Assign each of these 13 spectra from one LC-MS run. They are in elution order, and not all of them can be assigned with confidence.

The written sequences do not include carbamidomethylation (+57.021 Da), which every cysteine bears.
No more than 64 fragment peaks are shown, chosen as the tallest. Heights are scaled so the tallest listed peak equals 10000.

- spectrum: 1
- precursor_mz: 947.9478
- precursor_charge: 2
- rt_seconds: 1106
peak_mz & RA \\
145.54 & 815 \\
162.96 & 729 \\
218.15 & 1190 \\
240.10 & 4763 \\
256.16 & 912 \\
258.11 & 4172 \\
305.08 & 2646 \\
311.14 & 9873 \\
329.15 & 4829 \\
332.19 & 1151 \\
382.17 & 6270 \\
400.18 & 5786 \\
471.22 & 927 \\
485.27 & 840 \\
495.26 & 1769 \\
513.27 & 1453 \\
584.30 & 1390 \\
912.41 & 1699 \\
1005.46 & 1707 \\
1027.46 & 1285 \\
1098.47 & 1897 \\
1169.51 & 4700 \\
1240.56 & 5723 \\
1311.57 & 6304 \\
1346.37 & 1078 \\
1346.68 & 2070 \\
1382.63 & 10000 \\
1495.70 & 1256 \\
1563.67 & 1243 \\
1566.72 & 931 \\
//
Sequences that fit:
1. EQAAIAAAAADNSTQQNAK + a sodium ion in place of a proton (+21.982 Da) (site open) (fairly confident, 90%)
Assigned peaks: 218.15 -> y2+; 240.10 -> b2-H2O+; 256.16 -> int. AAI; 258.11 -> b2+; 311.14 -> b3-H2O+; 329.15 -> b3+; 332.19 -> y3+; 382.17 -> b4-H2O+; 400.18 -> b4+; 485.27 -> a5+; 495.26 -> b5-H2O+; 513.27 -> b5+; 584.30 -> b6+; 1005.46 -> b11+; 1027.46 -> y9+; 1098.47 -> y10+; 1169.51 -> y11+; 1240.56 -> y12+; 1311.57 -> y13+; 1382.63 -> y14+; 1495.70 -> y15+; 1563.67 -> b16+; 1566.72 -> y16+

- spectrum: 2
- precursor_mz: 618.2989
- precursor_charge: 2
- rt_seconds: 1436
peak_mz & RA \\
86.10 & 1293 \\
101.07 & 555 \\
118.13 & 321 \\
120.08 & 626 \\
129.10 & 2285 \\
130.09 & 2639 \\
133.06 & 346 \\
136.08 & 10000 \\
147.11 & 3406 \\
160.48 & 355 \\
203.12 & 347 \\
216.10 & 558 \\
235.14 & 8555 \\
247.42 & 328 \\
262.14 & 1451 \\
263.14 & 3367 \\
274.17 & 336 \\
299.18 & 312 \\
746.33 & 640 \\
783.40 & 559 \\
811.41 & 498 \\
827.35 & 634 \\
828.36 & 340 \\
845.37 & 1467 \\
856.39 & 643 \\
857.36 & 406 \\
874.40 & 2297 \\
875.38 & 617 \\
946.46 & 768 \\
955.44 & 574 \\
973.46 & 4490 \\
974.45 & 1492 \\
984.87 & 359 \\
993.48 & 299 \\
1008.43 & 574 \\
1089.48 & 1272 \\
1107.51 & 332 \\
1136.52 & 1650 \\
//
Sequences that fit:
1. VYVQEGIYDK, carrying a sodium ion in place of a proton (+21.982 Da) at an undetermined site (fairly confident, 90%)
Assigned peaks: 86.10 -> imm. L/I; 101.07 -> imm. Q; 129.10 -> y1-H2O+; 130.09 -> y1-NH3+; 136.08 -> imm. Y; 147.11 -> y1+; 235.14 -> a2+; 262.14 -> y2+; 263.14 -> b2+; 746.33 -> y6+; 783.40 -> a7+; 811.41 -> b7+; 856.39 -> y7-H2O+; 857.36 -> y7-NH3+; 874.40 -> y7+; 946.46 -> a8+; 955.44 -> y8-H2O+; 973.46 -> y8+; 974.45 -> b8+; 1089.48 -> b9+; 1136.52 -> y9+

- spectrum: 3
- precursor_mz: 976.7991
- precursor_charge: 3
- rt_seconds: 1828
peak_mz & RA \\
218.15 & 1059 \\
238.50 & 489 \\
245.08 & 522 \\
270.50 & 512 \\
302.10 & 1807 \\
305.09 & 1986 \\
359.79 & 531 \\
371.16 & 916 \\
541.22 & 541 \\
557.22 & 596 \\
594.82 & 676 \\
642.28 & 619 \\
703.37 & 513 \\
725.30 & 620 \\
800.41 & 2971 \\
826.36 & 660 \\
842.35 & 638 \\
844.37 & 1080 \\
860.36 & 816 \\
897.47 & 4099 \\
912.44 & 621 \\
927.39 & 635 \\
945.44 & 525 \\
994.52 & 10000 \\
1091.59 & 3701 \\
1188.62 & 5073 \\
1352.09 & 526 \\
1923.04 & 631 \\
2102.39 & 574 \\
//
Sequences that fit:
1. DEGATTTTTPSADSTTTTPPPPPPSATEAK isolated at M+1 (fairly confident, 90%)
Modified residues: none
Backbone bonds with an ion: 9 of 29
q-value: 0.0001
Assigned peaks: 218.15 -> y2+; 245.08 -> b2+; 302.10 -> b3+; 371.16 -> int. PSAD; 557.22 -> b6-H2O+; 594.82 -> y12++; 703.37 -> y7+; 800.41 -> y8+; 860.36 -> b9-H2O+; 897.47 -> y9+; 994.52 -> y10+; 1091.59 -> y11+; 1188.62 -> y12+

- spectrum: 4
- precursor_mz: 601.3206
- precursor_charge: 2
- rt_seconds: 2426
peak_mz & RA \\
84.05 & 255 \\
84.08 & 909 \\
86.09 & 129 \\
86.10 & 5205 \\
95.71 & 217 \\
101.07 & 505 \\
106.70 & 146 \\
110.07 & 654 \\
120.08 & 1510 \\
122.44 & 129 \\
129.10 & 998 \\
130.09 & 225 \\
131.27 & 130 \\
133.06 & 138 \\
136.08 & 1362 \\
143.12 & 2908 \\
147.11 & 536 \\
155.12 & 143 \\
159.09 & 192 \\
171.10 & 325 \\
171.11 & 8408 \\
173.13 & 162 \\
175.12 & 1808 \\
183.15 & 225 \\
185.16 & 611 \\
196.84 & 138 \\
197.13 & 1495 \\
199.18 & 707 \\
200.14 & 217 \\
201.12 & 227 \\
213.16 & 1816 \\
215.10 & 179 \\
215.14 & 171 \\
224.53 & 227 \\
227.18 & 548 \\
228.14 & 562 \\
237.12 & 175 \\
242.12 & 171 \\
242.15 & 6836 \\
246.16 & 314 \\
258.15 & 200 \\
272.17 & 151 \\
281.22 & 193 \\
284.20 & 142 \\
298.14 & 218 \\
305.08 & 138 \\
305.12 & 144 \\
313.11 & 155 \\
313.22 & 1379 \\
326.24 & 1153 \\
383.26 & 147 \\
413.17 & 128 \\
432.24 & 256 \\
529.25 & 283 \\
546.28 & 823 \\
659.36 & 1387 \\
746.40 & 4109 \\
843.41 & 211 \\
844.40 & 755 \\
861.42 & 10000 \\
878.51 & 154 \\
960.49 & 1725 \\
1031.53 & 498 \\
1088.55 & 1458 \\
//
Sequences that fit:
1. LGAVN(deam)SINWAR (confident, 99%)
Modified residues: deamidation on N5
Backbone bonds with an ion: 10 of 10
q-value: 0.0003
Assigned peaks: 86.10 -> imm. L/I; 143.12 -> a2+; 159.09 -> imm. W; 171.11 -> b2+; 173.13 -> int. SI-CO; 175.12 -> y1+; 200.14 -> int. IN-CO; 201.12 -> int. SI; 215.10 -> int. VN(deam); 228.14 -> int. IN; 242.15 -> b3+; 246.16 -> y2+; 432.24 -> y3+; 529.25 -> y4-NH3+; 546.28 -> y4+; 659.36 -> y5+; 746.40 -> y6+; 843.41 -> y7-H2O+; 844.40 -> y7-NH3+; 861.42 -> y7+; 960.49 -> y8+; 1031.53 -> y9+; 1088.55 -> y10+

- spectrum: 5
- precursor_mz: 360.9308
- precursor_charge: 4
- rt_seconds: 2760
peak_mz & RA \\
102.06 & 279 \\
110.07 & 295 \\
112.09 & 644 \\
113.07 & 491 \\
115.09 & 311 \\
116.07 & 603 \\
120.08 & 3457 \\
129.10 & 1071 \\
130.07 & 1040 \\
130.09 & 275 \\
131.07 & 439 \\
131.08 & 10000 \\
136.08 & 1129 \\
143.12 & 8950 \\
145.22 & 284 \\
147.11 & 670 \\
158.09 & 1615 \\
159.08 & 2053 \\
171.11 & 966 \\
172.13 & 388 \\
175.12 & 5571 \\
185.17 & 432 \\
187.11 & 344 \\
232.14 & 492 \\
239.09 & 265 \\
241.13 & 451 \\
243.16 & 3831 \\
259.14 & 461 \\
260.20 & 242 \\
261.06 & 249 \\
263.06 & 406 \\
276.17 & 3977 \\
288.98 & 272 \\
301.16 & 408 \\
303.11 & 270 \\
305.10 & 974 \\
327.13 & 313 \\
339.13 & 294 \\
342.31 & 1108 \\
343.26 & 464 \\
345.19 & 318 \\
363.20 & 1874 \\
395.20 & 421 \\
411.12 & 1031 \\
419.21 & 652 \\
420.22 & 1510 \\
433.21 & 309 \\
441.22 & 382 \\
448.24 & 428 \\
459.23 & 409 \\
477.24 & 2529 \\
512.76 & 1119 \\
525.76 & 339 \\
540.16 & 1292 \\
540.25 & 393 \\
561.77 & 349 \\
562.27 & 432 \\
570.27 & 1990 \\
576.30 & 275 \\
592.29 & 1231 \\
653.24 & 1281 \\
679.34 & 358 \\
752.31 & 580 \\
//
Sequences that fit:
1. SAVDEIVLVGGSTR and a calcium ion in place of two protons (+37.947 Da), position not fixed by the fragments (fairly confident, 90%)
Assigned peaks: 102.06 -> imm. E; 112.09 -> imm. R-NH3; 131.08 -> a2+; 143.12 -> int. AV-CO; 158.09 -> y1-NH3+; 159.08 -> b2+; 171.11 -> int. AV; 175.12 -> y1+; 259.14 -> y2-NH3+; 276.17 -> y2+; 345.19 -> y3-H2O+; 363.20 -> y3+; 411.12 -> b4+; 420.22 -> y4+; 459.23 -> y5-H2O+; 477.24 -> y5+; 540.16 -> b5+; 576.30 -> y6+; 592.29 -> y11++; 653.24 -> b6+; 752.31 -> b7+

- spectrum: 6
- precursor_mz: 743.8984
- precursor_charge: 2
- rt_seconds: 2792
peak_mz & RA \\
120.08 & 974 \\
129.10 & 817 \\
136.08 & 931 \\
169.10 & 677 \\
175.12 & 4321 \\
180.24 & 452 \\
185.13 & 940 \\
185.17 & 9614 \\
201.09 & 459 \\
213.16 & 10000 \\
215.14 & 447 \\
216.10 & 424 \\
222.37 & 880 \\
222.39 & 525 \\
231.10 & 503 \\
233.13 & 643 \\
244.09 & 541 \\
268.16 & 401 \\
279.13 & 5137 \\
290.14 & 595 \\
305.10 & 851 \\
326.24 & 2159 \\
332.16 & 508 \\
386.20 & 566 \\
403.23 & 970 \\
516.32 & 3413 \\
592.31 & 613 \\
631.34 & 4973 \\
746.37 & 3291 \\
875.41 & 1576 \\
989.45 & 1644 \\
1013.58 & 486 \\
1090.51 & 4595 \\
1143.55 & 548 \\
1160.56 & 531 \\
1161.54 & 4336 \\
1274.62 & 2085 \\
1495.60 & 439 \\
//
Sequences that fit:
1. LVIATNEN(deam)DILDR (confident, 99%)
Modified residues: deamidation on N8
Backbone bonds with an ion: 11 of 12
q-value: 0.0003
Assigned peaks: 175.12 -> y1+; 185.13 -> int. IA; 185.17 -> a2+; 213.16 -> b2+; 216.10 -> int. TN; 244.09 -> int. NE; 290.14 -> y2+; 326.24 -> b3+; 386.20 -> y3-NH3+; 403.23 -> y3+; 516.32 -> y4+; 631.34 -> y5+; 746.37 -> y6+; 875.41 -> y7+; 989.45 -> y8+; 1090.51 -> y9+; 1161.54 -> y10+; 1274.62 -> y11+

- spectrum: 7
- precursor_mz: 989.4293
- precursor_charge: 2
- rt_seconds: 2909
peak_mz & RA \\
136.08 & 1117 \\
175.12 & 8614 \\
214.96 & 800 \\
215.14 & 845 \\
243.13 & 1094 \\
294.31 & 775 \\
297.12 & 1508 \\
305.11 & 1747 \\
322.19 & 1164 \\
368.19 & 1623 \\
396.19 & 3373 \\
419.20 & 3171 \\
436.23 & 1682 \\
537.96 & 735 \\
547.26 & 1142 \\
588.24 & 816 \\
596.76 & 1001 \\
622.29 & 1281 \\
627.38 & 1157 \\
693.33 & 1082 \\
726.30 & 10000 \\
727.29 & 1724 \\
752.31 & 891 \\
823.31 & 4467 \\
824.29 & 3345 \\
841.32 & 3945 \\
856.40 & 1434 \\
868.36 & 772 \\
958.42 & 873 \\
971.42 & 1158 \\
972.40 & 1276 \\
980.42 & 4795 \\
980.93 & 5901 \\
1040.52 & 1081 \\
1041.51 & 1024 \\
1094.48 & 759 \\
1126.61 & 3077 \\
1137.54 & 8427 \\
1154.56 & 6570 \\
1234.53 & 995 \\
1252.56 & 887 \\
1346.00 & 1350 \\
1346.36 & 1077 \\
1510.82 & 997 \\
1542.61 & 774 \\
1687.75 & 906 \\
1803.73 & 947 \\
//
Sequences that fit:
1. IEEELGDNAIYAGENFR with a calcium ion in place of two protons (+37.947 Da); the site is not settled (fairly confident, 90%)
Assigned peaks: 136.08 -> imm. Y; 175.12 -> y1+; 215.14 -> a2+; 243.13 -> b2+; 322.19 -> y2+; 419.20 -> y3-NH3+; 436.23 -> y3+; 547.26 -> y4-H2O+; 622.29 -> y5+; 693.33 -> y6+; 824.29 -> b7+; 856.40 -> y7+; 868.36 -> y15++; 980.42 -> p-H2O++; 980.93 -> p-NH3++; 1040.52 -> y9+; 1137.54 -> y10-NH3+; 1154.56 -> y10+; 1252.56 -> y11-NH3+; 1542.61 -> b14+; 1803.73 -> b16+

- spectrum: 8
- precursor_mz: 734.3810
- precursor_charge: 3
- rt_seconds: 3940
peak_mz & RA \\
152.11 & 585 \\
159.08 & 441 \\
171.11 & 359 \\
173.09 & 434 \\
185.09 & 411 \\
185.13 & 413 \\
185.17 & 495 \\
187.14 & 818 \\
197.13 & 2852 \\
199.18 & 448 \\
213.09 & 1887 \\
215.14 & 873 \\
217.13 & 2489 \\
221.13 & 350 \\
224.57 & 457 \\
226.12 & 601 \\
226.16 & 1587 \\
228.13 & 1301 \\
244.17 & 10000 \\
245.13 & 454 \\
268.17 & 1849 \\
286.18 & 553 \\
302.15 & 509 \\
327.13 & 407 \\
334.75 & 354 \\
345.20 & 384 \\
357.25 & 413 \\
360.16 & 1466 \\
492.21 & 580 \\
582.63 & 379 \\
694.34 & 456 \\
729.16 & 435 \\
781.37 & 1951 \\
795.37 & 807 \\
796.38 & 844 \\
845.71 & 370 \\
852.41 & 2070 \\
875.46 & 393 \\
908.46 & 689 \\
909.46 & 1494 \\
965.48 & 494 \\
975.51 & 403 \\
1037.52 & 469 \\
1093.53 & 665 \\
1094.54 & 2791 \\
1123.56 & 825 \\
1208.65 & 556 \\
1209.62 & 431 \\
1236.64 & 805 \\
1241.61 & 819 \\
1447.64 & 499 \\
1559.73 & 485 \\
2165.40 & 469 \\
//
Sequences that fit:
1. LTALINDTTGTLIASAYTDPK + a sodium ion in place of a proton (+21.982 Da) (site open) (tentative, 40%)
Assigned peaks: 159.08 -> int. TG; 173.09 -> int. TA; 185.09 -> int. DP-CO; 185.13 -> int. AL; 187.14 -> a2+; 197.13 -> b2-H2O+; 213.09 -> int. DP; 215.14 -> b2+; 226.16 -> y2-H2O+; 228.13 -> int. IN; 244.17 -> y2+; 268.17 -> b3-H2O+; 286.18 -> b3+; 694.34 -> y6+; 781.37 -> y7+; 852.41 -> y8+; 965.48 -> b9+; 1123.56 -> b11+; 1208.65 -> a12+; 1236.64 -> b12+

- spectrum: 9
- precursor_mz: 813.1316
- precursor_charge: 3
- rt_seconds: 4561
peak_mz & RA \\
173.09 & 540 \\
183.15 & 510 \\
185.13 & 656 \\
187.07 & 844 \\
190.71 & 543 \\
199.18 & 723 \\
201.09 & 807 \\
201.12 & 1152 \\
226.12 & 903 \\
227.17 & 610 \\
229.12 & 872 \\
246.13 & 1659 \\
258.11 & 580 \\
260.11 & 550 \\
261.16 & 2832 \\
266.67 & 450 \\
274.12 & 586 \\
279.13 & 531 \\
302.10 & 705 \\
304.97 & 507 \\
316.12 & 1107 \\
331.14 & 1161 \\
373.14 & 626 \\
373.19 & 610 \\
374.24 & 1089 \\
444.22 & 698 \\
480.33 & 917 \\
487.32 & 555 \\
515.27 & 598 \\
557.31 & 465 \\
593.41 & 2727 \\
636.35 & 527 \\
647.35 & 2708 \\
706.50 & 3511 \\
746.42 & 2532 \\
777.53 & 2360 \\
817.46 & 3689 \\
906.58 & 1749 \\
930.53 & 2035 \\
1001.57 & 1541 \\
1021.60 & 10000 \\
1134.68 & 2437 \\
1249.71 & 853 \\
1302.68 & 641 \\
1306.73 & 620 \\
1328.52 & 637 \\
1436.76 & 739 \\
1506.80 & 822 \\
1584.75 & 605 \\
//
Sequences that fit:
1. RPLIIIAEDIDGEALAVCILNK isolated at M+1 (confident, 99%)
Modified residues: only the fixed ones
Backbone bonds with an ion: 17 of 21
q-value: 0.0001
Assigned peaks: 173.09 -> int. AE-CO; 185.13 -> int. IA; 187.07 -> int. GE; 199.18 -> int. LI-CO; 201.09 -> int. AE; 201.12 -> int. DI-CO; 227.17 -> int. LI; 229.12 -> int. DI; 246.13 -> int. CI-CO; 258.11 -> int. GEA; 260.11 -> int. VC; 261.16 -> y2+; 274.12 -> int. CI; 302.10 -> int. DGE; 316.12 -> int. AED; 331.14 -> int. AVC; 373.14 -> int. DGEA; 373.19 -> int. VCI; 374.24 -> y3+; 444.22 -> int. LAVC; 480.33 -> b4+; 487.32 -> y4+; 593.41 -> b5+; 647.35 -> y5+; 706.50 -> b6+; 746.42 -> y6+; 777.53 -> b7+; 817.46 -> y7+; 906.58 -> b8+; 930.53 -> y8+; 1001.57 -> y9+; 1021.60 -> b9+; 1134.68 -> b10+; 1249.71 -> b11+; 1302.68 -> y12+; 1306.73 -> b12+; 1506.80 -> b14+

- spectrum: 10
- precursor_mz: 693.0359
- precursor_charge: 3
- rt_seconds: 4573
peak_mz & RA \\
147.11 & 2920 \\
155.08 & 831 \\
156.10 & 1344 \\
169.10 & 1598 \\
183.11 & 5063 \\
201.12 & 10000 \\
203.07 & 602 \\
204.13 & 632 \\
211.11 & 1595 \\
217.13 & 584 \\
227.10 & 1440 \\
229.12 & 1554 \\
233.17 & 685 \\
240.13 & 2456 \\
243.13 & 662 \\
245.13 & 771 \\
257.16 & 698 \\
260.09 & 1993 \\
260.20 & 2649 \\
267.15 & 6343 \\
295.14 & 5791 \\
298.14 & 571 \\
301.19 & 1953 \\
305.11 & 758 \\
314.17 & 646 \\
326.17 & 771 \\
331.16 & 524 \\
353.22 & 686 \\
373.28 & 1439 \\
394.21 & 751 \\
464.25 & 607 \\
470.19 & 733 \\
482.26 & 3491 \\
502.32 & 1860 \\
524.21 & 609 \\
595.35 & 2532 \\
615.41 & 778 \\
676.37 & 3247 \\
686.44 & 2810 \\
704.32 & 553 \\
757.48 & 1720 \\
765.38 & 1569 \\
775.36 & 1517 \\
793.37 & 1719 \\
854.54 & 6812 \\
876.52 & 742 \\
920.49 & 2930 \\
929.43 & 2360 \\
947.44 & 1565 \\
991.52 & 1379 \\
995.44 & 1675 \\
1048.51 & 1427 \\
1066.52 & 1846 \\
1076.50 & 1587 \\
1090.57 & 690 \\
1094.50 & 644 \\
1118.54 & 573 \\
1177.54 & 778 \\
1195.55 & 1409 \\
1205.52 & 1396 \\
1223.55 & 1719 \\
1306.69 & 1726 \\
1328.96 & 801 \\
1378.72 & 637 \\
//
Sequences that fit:
1. EVSDGVIAPGFEPAAIEILK with a sodium ion in place of a proton (+21.982 Da) (unlocalised) (fairly confident, 90%)
Assigned peaks: 147.11 -> y1+; 155.08 -> int. PG; 169.10 -> int. AP; 201.12 -> a2+; 211.11 -> b2-H2O+; 227.10 -> int. EP; 229.12 -> b2+; 240.13 -> int. PAA; 243.13 -> int. IE; 260.20 -> y2+; 298.14 -> b3-H2O+; 314.17 -> int. AIE; 353.22 -> int. PAAI; 373.28 -> y3+; 482.26 -> int. PAAIE; 502.32 -> y4+; 595.35 -> int. PAAIEI; 615.41 -> y5+; 686.44 -> y6+; 704.32 -> b7-H2O+; 757.48 -> y7+; 765.38 -> a8+; 775.36 -> b8-H2O+; 793.37 -> b8+; 854.54 -> y8+; 929.43 -> b10-H2O+; 947.44 -> b10+; 1076.50 -> b11-H2O+; 1195.55 -> a12+; 1223.55 -> b12+

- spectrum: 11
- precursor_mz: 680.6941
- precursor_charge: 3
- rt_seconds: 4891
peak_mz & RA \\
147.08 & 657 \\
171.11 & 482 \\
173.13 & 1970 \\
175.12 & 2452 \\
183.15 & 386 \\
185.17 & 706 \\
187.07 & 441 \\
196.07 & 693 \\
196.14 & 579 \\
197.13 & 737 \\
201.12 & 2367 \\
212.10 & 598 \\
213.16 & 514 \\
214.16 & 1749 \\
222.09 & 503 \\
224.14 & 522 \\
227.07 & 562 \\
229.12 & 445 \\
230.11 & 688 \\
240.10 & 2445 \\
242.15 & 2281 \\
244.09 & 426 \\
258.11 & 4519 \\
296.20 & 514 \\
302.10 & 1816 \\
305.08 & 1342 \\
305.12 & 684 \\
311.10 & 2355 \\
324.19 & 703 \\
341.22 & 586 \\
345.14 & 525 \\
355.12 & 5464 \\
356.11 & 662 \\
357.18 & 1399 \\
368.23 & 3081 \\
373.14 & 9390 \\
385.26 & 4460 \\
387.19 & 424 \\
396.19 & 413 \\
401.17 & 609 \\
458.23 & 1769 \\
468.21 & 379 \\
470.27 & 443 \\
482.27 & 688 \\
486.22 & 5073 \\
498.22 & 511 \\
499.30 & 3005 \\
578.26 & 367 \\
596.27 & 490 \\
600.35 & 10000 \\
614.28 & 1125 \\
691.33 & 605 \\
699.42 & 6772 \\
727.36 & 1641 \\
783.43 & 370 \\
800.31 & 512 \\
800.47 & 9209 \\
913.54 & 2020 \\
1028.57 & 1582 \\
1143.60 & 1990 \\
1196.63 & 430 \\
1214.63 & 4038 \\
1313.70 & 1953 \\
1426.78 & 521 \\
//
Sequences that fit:
1. (fo)-TQDIQLVADDLTVTNPIR (fairly confident, 85%)
Modified residues: formylation on the N-terminus
Backbone bonds with an ion: 15 of 17
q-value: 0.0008
Assigned peaks: 171.11 -> int. VA; 173.13 -> int. TV-CO; 175.12 -> y1+; 185.17 -> int. LV-CO; 187.07 -> int. AD; 201.12 -> int. TV; 212.10 -> int. NP; 213.16 -> int. LV; 214.16 -> int. IQ-CO; 229.12 -> int. DI; 230.11 -> a2+; 240.10 -> b2-H2O+; 242.15 -> int. IQ; 244.09 -> int. QD; 258.11 -> b2+; 302.10 -> int. ADD; 341.22 -> int. QLV; 345.14 -> a3+; 355.12 -> b3-H2O+; 356.11 -> b3-NH3+; 357.18 -> int. QDI; 368.23 -> y3-NH3+; 373.14 -> b3+; 385.26 -> y3+; 401.17 -> int. VADD; 458.23 -> a4+; 468.21 -> b4-H2O+; 482.27 -> y4-NH3+; 486.22 -> b4+; 499.30 -> y4+; 596.27 -> b5-H2O+; 600.35 -> y5+; 614.28 -> b5+; 699.42 -> y6+; 727.36 -> b6+; 783.43 -> y7-NH3+; 800.47 -> y7+; 913.54 -> y8+; 1028.57 -> y9+; 1143.60 -> y10+; 1196.63 -> y11-H2O+; 1214.63 -> y11+; 1313.70 -> y12+; 1426.78 -> y13+

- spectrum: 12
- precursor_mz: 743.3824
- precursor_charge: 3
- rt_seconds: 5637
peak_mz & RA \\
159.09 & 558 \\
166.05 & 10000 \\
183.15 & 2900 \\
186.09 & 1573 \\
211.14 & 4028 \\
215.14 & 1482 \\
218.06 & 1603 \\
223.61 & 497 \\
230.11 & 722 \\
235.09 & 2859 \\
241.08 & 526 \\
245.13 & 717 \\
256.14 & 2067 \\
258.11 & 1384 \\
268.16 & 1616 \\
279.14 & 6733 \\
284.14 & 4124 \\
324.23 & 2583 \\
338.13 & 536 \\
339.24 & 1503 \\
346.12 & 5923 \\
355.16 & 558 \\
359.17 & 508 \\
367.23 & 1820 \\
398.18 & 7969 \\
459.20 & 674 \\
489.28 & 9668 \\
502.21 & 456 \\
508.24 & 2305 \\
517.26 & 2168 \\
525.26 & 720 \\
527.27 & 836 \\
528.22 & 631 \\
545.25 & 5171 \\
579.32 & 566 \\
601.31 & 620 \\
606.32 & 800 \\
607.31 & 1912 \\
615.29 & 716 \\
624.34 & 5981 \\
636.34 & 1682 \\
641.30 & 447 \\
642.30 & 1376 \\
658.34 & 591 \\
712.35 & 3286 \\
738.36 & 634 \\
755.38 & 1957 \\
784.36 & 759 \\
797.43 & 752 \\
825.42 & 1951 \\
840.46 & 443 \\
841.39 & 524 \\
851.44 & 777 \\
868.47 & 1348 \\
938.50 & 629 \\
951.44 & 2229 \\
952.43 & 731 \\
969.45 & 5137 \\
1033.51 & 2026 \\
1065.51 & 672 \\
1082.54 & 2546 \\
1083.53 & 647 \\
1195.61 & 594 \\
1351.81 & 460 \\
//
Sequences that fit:
1. QEPLGVCGQIIPWNFPLLM(ox) (confident, 99%)
Modified residues: oxidation on M19
Backbone bonds with an ion: 13 of 18
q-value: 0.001
Assigned peaks: 159.09 -> imm. W; 166.05 -> y1+; 183.15 -> int. PL-CO; 186.09 -> int. GQ; 211.14 -> int. PL; 215.14 -> y2-CH4SO+; 218.06 -> int. CG; 230.11 -> a2+; 241.08 -> b2-NH3+; 245.13 -> int. FP; 256.14 -> int. PW-CO; 258.11 -> b2+; 268.16 -> int. PLG; 279.14 -> y2+; 284.14 -> int. PW; 324.23 -> int. IIP; 338.13 -> b3-NH3+; 346.12 -> int. CGQ; 355.16 -> b3+; 359.17 -> int. NFP; 367.23 -> int. PLGV; 398.18 -> int. PWN; 459.20 -> int. CGQI; 489.28 -> y4+; 508.24 -> b5-NH3+; 525.26 -> b5+; 527.27 -> int. PLGVC; 545.25 -> int. PWNF; 606.32 -> b6-H2O+; 607.31 -> b6-NH3+; 624.34 -> b6+; 636.34 -> y5+; 642.30 -> int. PWNFP; 755.38 -> int. PWNFPL; 784.36 -> b7+; 841.39 -> b8+; 951.44 -> b9-H2O+; 952.43 -> b9-NH3+; 969.45 -> b9+; 1033.51 -> y8+; 1065.51 -> b10-NH3+; 1082.54 -> b10+; 1195.61 -> b11+

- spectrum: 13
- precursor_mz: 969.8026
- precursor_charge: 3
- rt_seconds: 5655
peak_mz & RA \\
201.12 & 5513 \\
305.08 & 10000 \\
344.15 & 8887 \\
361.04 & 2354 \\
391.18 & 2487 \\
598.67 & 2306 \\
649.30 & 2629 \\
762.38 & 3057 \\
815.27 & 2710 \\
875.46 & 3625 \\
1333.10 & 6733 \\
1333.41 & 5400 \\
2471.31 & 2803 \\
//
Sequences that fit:
1. DLDVVELTQAVEAMGCGEILLNCIDK isolated at M+2 (doubtful, 35%)
2. DLDVVELTQ(deam)AVEAMGCGEILLNCIDK isolated at M+1 (doubtful, 25%)
Assigned peaks (top candidate): 201.12 -> a2+; 344.15 -> b3+; 649.30 -> y5+; 762.38 -> y6+; 875.46 -> y7+

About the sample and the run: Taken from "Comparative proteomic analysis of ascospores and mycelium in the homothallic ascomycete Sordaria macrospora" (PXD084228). Organism of origin: Sordaria macrospora. Experimental condition: genotype: wild type; medium: SWG medium. Enzyme: trypsin. How were the spectra acquired? On Q Exactive HF, using HCD.